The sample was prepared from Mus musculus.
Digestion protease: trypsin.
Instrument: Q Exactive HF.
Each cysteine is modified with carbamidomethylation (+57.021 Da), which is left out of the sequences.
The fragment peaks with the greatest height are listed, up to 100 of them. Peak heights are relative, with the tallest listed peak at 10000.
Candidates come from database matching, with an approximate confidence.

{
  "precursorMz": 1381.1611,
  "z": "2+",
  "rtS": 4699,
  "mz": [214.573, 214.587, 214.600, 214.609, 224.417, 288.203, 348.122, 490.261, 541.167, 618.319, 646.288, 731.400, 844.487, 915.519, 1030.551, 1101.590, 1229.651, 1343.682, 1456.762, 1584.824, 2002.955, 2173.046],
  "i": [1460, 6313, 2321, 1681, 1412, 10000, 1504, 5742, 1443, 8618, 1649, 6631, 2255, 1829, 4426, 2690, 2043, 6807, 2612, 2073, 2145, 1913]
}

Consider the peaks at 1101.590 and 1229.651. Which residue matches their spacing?
The distance between the peaks is 128.061, which fits the residue mass of glutamine (Q), 128.059.

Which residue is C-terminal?
R = arginine.

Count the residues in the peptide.
The peptide has 24 residues.

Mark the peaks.
288.20 y2 +IR, 490.26 y4 +SD, 618.32 y5 +Q, 731.40 y6 +L, 844.49 y7 +L, 915.52 y8 +A, 1030.55 y9 +D, 1101.59 y10 +A, 1229.65 y11 +Q, 1343.68 y12 +N, 1456.76 y13 +L, 1584.82 y14 +Q, 2002.96 y17 +CEE, 2173.05 y19 +GL, 646.29 b6, 348.12 internal M(ox)EA

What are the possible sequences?
LQM(ox)EAGLCEEQLNQADALLQSDIR
Certainty: high

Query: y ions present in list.
y2, y4, y5, y6, y7, y8, y9, y10, y11, y12, y13, y14, y17 and y19.

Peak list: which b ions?
b6.

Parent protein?
Plectin (Plec, Q9QXS1), residues 549 to 572.